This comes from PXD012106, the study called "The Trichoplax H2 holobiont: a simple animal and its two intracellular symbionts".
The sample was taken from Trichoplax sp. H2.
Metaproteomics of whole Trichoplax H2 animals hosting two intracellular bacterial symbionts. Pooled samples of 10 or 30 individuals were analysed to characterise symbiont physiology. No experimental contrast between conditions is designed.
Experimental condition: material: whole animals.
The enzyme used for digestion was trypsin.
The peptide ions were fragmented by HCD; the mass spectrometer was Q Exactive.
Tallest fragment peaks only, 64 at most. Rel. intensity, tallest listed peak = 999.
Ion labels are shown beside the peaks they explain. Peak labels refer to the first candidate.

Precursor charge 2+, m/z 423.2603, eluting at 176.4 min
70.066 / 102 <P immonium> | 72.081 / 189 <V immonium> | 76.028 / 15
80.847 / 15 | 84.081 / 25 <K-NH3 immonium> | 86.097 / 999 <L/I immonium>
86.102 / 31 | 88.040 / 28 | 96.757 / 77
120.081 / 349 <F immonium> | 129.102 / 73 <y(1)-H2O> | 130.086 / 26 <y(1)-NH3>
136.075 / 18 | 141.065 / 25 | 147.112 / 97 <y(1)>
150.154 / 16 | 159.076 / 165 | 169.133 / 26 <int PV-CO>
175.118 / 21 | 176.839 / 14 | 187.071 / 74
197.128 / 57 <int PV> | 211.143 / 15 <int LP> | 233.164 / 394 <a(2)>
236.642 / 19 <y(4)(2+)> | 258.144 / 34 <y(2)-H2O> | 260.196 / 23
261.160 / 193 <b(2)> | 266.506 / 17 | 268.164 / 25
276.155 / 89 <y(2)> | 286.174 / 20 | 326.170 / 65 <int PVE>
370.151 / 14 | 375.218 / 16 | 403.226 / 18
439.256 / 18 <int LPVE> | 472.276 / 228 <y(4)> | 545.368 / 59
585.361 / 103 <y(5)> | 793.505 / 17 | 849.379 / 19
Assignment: LFLPVEK - very likely
PTMs: none
Chemical formula: C42H68N8O10
Theoretical neutral mass: 844.5058 Da
Bonds covered: 4 of 6
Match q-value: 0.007
Order not fixed by the main ion series: L1-F2, P4-V5